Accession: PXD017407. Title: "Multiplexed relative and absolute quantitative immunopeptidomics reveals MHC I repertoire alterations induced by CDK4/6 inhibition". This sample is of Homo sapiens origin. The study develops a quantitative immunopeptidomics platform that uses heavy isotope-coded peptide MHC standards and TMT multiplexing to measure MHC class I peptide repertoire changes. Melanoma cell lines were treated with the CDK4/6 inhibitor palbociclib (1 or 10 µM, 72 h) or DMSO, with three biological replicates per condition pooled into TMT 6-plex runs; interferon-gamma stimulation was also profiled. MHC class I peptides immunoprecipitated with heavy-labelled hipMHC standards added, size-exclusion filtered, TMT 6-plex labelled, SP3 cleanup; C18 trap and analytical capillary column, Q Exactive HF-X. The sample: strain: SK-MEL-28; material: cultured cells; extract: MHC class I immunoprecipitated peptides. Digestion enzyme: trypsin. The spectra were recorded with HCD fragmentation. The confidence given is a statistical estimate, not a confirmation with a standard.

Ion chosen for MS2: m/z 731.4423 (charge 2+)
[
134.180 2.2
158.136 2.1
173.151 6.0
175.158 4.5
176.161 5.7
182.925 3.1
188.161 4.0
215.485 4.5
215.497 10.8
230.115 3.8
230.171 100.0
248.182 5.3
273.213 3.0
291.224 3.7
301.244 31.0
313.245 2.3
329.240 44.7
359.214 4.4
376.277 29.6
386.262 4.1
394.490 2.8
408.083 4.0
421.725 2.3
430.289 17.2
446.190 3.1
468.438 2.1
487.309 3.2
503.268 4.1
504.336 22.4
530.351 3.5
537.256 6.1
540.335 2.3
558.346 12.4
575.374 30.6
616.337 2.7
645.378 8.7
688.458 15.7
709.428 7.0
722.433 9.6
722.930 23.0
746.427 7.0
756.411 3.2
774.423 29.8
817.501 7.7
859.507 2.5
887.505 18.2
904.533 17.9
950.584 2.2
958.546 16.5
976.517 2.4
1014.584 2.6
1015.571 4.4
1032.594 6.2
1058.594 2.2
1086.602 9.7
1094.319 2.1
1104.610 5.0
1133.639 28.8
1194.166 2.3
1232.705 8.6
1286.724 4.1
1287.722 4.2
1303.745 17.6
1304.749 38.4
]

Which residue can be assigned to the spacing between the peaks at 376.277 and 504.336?
The step is 128.059; glutamine (Q) has residue mass 128.059 and matches it.

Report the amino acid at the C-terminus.
K = lysine.

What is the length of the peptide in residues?
It contains 9 residues.

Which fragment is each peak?
230.115: int. TQ | 230.171: cleaved tag | 301.244: a1 | 329.240: b1 | 376.277: y1 | 430.289: b2 | 446.190: int. TQSE | 487.309: y2-NH3 | 504.336: y2 | 530.351: a3 | 540.335: b3-H2O | 558.346: b3 | 575.374: y3 | 645.378: b4 | 688.458: y4 | 722.433: precursor-H2O(2+) | 722.930: precursor-NH3(2+) | 746.427: a5 | 756.411: b5-H2O | 774.423: b5 | 817.501: y5 | 859.507: a6 | 887.505: b6 | 904.533: y6 | 958.546: b7 | 1014.584: y7-H2O | 1015.571: y7-NH3 | 1032.594: y7 | 1086.602: b8 | 1133.639: y8

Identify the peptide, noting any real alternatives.
[+229.1629]-VTQSEIAQK[+229.1629]
Chance of being right: 99%

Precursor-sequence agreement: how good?
The error is +6.6 ppm relative to the theoretical m/z of 731.4375.

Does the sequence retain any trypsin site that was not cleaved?
The peptide contains none.